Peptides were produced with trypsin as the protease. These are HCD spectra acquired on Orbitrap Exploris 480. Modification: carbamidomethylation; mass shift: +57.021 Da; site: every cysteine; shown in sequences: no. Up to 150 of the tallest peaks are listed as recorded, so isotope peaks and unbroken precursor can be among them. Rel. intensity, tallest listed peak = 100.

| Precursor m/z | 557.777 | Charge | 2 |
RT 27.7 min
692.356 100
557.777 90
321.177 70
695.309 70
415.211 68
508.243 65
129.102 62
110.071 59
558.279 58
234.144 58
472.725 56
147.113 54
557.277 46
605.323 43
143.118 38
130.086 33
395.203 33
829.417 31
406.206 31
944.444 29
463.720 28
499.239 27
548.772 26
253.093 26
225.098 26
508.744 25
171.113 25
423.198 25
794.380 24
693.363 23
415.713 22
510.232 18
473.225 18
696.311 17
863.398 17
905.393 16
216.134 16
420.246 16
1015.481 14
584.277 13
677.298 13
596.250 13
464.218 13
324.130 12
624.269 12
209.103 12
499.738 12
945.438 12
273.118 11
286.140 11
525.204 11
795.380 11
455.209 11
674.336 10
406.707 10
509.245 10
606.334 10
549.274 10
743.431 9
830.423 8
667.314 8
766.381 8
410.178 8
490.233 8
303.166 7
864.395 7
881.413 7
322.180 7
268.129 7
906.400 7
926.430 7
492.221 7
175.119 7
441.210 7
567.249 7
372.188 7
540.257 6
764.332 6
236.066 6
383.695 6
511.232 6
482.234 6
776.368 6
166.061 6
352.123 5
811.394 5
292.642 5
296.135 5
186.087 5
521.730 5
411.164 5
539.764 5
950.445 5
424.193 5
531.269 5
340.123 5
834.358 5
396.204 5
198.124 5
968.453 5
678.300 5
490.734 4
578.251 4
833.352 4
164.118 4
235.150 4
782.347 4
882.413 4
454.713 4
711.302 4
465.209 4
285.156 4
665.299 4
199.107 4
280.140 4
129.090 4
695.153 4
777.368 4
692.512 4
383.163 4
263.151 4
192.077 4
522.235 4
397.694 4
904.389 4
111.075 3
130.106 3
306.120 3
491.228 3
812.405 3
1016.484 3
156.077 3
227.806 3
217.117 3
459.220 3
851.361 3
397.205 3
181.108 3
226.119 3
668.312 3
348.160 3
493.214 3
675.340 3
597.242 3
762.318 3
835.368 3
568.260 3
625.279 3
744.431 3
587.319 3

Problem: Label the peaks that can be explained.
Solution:
- 110.071: immonium H
- 111.075: immonium H isotope
- 129.102: y1-H2O
- 130.086: y1-NH3
- 130.106: y1-H2O isotope
- 143.118: a2
- 147.113: y1
- 171.113: b2
- 186.087: internal GQ
- 216.134: y2-H2O
- 217.117: y2-NH3
- 225.098: internal HS
- 234.144: y2
- 235.150: y2 isotope
- 253.093: internal DH
- 268.129: b3-H2O
- 273.118: internal SGQ
- 285.156: internal GQV
- 286.140: b3
- 303.166: y6++
- 321.177: y3
- 322.180: y3 isotope
- 324.130: internal ADH
- 340.123: internal DHS
- 348.160: b7++
- 372.188: internal SGQV
- 395.203: a4
- 396.204: a4 isotope
- 397.694: b8++
- 406.206: y8-H2O++
- 406.707: y8-H2O++ isotope
- 410.178: internal HSGQ
- 411.164: internal ADHS
- 415.211: y8++
- 415.713: y8++ isotope
- 420.246: y4
- 423.198: b4
- 441.210: b9++
- 463.720: y9-H2O++
- 464.218: y9-H2O++ isotope
- 472.725: y9++
- 473.225: y9++ isotope
- 482.234: a5
- 492.221: b5-H2O
- 499.239: y10-H2O++
- 499.738: y10-H2O++ isotope
- 508.243: y10++
- 508.744: y10++ isotope
- 509.245: y10++ 2nd isotope
- 510.232: b5
- 511.232: b5 isotope
- 548.772: prec-H2O++
- 549.274: prec-H2O++ isotope
- 557.777: prec++
- 558.279: prec++ isotope
- 567.249: b6
- 587.319: y6-H2O
- 605.323: y6
- 667.314: a7
- 668.312: a7 isotope
- 677.298: b7-H2O
- 678.300: b7-H2O isotope
- 692.356: y7
- 693.363: y7 isotope
- 695.309: b7
- 696.311: b7 isotope
- 766.381: a8
- 776.368: b8-H2O
- 777.368: b8-H2O isotope
- 794.380: b8
- 795.380: b8 isotope
- 829.417: y8
- 830.423: y8 isotope
- 863.398: b9-H2O
- 864.395: b9-H2O isotope
- 881.413: b9
- 882.413: b9 isotope
- 926.430: y9-H2O
- 944.444: y9
- 1015.481: y10
- 1016.484: y10 isotope

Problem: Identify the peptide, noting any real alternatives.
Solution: VADHSGQVSSK - 0.99

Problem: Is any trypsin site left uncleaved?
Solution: Missed sites: 0.

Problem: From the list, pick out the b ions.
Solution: b2, b3, b4, b5, b6, b7, b8 and b9.

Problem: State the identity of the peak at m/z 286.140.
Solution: For m/z 286.140, the assignment is b3: the first 3 residues (VAD), charge 1+.

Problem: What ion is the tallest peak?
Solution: You are looking at y7 at m/z 692.356, which corresponds to the last 7 residues (SGQVSSK), charge 1+.